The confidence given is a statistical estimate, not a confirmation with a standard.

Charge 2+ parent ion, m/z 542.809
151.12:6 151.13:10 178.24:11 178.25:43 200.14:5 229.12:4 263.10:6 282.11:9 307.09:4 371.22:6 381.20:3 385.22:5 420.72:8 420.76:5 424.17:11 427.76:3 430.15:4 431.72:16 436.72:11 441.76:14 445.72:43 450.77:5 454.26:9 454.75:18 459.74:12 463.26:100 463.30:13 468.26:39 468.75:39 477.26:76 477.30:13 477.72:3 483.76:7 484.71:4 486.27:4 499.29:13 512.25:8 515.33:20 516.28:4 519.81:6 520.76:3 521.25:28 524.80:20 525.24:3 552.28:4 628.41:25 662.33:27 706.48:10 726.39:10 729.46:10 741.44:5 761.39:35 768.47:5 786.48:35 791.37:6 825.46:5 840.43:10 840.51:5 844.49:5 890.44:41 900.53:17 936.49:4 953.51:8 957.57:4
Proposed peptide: SPNGTIRNIL - 0.99
Molecular formula: C46H81N15O15
Share of listed intensity explained: 36%
Backbone bonds with an ion: 9 of 9
Observed mass: 1083.603 Da
Residues whose order the peaks leave open: none
Peak labels: 477.26 b9++ | 468.75 b9-NH3++ | 468.26 b9-H2O++ | 786.48 y7+ | 628.41 y5+ | 515.33 y4+ | 900.53 y8+ | 441.76 y8-H2O++ | 499.29 y9++ | 840.43 b8+ | 729.46 y6+ | 726.39 b7+ | 282.11 b3-NH3+ | 420.72 b8++ | 768.47 y7-H2O+ | 450.77 y8++ | 936.49 b9-NH3+ | 552.28 b6-H2O+

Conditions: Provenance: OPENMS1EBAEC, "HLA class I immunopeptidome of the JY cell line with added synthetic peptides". The sample comes from Homo sapiens. The sample: strain: JY cell line. No digest: the peptides were measured without adding a protease. The fragmentation method was CID.